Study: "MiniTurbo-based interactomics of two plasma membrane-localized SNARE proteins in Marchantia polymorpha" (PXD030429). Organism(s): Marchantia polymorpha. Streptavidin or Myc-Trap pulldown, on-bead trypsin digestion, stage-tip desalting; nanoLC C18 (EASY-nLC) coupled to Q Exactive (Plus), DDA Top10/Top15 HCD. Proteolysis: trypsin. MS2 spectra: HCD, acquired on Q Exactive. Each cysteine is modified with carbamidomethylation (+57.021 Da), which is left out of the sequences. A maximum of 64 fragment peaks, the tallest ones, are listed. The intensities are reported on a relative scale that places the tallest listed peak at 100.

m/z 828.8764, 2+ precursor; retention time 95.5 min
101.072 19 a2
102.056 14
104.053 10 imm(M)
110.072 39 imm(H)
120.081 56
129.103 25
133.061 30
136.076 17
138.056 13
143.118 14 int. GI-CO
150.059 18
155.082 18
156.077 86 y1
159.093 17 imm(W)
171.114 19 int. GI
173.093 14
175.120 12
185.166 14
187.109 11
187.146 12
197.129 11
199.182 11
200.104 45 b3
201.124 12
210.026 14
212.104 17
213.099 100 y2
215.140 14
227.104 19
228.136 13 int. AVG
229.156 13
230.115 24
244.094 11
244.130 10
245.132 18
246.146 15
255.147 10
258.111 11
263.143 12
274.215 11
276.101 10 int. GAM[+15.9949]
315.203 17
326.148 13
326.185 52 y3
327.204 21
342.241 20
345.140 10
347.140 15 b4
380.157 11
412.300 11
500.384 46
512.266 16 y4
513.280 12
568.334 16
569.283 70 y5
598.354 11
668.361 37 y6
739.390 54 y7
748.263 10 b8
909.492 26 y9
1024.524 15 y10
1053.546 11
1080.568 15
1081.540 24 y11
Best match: AGAM[+15.9949]DNGDGIAVGWLGH
ID confidence: firm, 99%
Mods: oxidation on M4 | Theoretical neutral mass: 1655.7362 Da | Error: +1.2 ppm | Protein: Photosystem II CP47 reaction center protein (psbB, P06412) | Observed mass: 1655.738 Da